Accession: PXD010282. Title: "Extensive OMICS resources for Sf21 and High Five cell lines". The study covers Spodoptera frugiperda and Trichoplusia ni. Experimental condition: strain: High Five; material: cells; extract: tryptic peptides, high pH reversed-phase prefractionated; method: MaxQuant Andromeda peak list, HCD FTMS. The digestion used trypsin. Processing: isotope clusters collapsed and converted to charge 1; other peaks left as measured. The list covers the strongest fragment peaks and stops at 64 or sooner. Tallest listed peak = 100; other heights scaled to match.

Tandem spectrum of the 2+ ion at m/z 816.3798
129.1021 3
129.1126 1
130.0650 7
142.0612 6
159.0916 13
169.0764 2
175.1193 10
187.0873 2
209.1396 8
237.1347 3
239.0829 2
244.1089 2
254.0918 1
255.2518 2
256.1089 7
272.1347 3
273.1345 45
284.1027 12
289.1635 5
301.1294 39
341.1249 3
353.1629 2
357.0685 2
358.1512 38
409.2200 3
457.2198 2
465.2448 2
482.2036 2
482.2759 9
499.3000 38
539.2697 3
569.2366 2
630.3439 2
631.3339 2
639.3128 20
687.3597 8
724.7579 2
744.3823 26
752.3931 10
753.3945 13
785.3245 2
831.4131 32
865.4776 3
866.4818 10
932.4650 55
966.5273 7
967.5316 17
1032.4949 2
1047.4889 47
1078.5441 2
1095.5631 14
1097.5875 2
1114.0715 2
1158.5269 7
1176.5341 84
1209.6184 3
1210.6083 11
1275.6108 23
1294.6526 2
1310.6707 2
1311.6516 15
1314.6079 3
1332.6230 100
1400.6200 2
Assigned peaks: 175.1193 [y1], 409.2200 [y3], 639.3128 [y5], 752.3931 [y6], 865.4776 [y7], 966.5273 [y8], 1095.5631 [y9], 1209.6184 [y10], 1310.6707 [y11], 1078.5441 [y9-NH3], 129.1126 [Imm-R]
Candidate sequences:
1. SSM[Oxidation]TNETIITESFR	probable
Chemical formula: C67H110N18O27S | Monoisotopic mass: 1630.7509 Da | Matched intensity: 10% | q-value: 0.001 | Protein match: Uncharacterized protein LOC113506337 isoform X1 (LOC113506337, A0A7E5WXF5) | Residues: 575-588